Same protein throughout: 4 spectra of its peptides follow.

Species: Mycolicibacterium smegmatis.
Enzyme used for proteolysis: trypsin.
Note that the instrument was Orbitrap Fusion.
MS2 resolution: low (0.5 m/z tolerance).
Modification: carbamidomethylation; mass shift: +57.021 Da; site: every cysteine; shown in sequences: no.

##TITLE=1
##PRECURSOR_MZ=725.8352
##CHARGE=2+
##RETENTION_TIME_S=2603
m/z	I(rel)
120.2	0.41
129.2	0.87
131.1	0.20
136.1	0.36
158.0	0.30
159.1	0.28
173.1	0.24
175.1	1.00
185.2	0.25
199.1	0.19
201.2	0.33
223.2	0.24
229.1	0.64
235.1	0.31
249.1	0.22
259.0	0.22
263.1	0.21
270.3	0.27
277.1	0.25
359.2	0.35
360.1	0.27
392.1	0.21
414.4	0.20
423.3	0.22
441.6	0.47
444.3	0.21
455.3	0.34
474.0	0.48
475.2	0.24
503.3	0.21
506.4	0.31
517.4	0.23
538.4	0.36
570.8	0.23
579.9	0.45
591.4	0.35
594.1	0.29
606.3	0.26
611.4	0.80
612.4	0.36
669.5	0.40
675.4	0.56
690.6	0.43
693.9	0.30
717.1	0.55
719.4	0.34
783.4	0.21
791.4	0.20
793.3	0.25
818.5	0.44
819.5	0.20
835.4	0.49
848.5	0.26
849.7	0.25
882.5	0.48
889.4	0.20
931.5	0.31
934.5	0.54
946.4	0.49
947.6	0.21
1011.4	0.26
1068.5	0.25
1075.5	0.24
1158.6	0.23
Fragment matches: 120.2: imm(F); 175.1: y1; 201.2: a2; 229.1: b2; 423.3: y3; 474.0: y8^2; 538.4: y4 or y9^2; 669.5: y11^2; 675.4: y5; 717.1: p-H2O^2; 889.4: y7; 946.4: y8; 947.6: y8 13C; 1075.5: y9
Hits: {"LDFEGTLHDM[Oxidation]TR": "99%"}

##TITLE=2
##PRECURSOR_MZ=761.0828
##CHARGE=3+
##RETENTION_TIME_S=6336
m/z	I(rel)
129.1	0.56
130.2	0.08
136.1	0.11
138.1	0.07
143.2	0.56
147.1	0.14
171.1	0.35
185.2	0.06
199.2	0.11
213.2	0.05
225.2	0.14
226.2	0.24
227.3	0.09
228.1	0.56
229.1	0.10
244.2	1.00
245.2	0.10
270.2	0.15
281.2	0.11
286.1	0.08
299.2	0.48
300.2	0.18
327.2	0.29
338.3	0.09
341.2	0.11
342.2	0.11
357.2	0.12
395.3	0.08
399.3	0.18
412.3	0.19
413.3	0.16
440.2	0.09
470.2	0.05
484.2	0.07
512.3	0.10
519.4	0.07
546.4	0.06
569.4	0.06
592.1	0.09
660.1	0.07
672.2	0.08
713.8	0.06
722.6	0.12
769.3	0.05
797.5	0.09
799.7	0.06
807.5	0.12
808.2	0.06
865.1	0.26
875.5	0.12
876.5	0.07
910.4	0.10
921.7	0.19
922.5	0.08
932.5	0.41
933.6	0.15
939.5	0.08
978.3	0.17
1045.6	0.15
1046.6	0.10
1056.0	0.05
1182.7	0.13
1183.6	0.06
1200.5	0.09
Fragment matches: 129.1: y1-H2O; 136.1: imm(Y); 143.2: a2; 147.1: y1; 171.1: b2; 226.2: y2-H2O; 228.1: b3; 244.2: y2; 299.2: a4; 327.2: b4; 357.2: y3; 412.3: a5; 440.2: b5; 592.1: y11^2; 722.6: y13^2; 807.5: y15^2; 865.1: y16^2; 875.5: y8; 876.5: y8 13C; 921.7: y17^2; 932.5: y9; 933.6: y9 13C; 978.3: y18^2; 1045.6: y10; 1046.6: y10 13C; 1056.0: y20^2; 1182.7: y11; 1183.6: y11 13C
Hits: {"GLGVLIDAVFNHLGPSGNYLPK": "99%"}

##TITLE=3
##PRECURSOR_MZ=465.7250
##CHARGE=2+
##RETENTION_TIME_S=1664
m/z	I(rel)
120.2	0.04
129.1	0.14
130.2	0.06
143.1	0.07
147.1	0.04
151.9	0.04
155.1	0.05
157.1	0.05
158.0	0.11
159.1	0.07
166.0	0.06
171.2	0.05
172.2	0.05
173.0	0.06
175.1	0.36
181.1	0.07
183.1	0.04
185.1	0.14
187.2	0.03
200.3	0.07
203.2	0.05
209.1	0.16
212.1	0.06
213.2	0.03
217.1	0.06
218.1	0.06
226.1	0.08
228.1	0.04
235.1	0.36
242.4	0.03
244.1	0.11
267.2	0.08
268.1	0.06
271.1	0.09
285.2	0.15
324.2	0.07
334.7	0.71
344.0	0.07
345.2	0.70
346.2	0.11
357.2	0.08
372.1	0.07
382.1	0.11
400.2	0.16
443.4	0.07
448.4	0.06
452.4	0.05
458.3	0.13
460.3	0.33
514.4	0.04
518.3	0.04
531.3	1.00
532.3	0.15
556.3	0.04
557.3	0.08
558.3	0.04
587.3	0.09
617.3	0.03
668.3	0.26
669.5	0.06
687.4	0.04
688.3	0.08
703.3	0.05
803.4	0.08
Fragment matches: 120.2: imm(F); 158.0: y1-NH3; 175.1: y1; 235.1: a2; 271.1: y2-NH3; 334.7: y6^2; 345.2: y3; 372.1: a3; 382.1: b3-H2O; 400.2: b3; 460.3: y4; 514.4: y5-NH3; 531.3: y5; 532.3: y5 13C; 668.3: y6; 669.5: y6 13C
Hits: {"DFHADGLR": "99%"}

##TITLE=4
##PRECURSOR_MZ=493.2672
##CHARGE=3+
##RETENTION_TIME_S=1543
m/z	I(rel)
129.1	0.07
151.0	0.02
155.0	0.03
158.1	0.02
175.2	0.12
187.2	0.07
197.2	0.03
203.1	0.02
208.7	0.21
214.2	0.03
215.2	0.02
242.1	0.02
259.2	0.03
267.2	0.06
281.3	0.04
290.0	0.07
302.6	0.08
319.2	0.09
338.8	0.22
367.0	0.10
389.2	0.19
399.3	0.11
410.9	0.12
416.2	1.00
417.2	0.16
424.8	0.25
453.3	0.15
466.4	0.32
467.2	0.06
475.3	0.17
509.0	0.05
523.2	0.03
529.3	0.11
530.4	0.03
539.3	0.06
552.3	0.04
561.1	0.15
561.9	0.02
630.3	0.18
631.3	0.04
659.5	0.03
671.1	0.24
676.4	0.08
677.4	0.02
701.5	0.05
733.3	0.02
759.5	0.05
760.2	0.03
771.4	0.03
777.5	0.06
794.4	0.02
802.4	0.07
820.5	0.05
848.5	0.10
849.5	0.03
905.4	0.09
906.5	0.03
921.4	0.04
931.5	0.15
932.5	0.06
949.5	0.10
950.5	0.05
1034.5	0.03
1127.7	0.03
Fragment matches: 158.1: y1-NH3; 175.2: y1; 208.7: y4^2; 281.3: b5^2; 319.2: y3; 338.8: b6^2; 389.2: b7^2; 399.3: y4-NH3; 416.2: y4; 417.2: y4 13C; 424.8: b8^2; 466.4: b9-H2O^2; 475.3: b9^2; 529.3: y5; 530.4: y5 13C; 630.3: y6; 631.3: y6 13C; 671.1: y13^2; 676.4: b6; 677.4: b6 13C; 701.5: y7; 777.5: b7; 802.4: y8; 848.5: b8; 849.5: b8 13C; 931.5: b9-H2O; 949.5: b9; 950.5: b9 13C; 1127.7: y11
Hits: {"HGRPLDTATIPGSR": "99%"}

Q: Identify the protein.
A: Malto-oligosyltrehalose trehalohydrolase (treZ, I7G8P5).

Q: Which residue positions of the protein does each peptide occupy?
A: LDFEGTLHDMTR (16-27), GLGVLIDAVFNHLGPSGNYLPK (174-195), DFHADGLR (235-242), HGRPLDTATIPGSR (355-368).

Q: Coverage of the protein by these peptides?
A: Of 583 residues, they cover 56 (10%).